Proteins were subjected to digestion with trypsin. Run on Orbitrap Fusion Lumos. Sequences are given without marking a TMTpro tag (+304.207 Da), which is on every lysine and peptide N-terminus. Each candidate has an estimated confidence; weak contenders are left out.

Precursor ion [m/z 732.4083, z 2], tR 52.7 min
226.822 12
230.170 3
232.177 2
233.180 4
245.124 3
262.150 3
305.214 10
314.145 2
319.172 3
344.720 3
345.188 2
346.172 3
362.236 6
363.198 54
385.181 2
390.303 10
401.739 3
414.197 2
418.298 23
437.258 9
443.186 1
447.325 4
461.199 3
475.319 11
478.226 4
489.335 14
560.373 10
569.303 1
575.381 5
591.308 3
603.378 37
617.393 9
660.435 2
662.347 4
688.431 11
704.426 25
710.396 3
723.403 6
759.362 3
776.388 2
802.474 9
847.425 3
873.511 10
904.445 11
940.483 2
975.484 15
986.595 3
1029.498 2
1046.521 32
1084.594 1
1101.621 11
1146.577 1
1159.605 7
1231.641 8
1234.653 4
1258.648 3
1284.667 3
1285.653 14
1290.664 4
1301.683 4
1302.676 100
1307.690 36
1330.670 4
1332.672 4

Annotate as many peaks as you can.
262.150 [y2 +SR], 363.198 [y3 +T], 478.226 [y4 +D], 591.308 [y5 +L], 662.347 [y6 +A], 776.388 [y7 +N], 847.425 [y8 +A], 904.445 [y9 +G], 975.484 [y10 +A], 1046.521 [y11 +A], 418.298 [b1 +L], 489.335 [b2 +A], 560.373 [b3 +A], 617.393 [b4 +G], 688.431 [b5 +A], 802.474 [b6 +N], 873.511 [b7 +A], 986.595 [b8 +L], 1101.621 [b9 +D], 245.124 [y2-NH3], 345.188 [y3-H2O], 346.172 [y3-NH3], 461.199 [y4-NH3], 759.362 [y7-NH3], 1029.498 [y11-NH3], 1084.594 [b9-NH3], 390.303 [a1], 660.435 [a5], 723.403 [precursor-H2O^2], 314.145 [int(AGAN)], 414.197 [int(NALD)], 305.214 [whole tag]

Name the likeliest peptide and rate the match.
LAAGANALDTSR
Conf.: 0.99
Other possibilities: none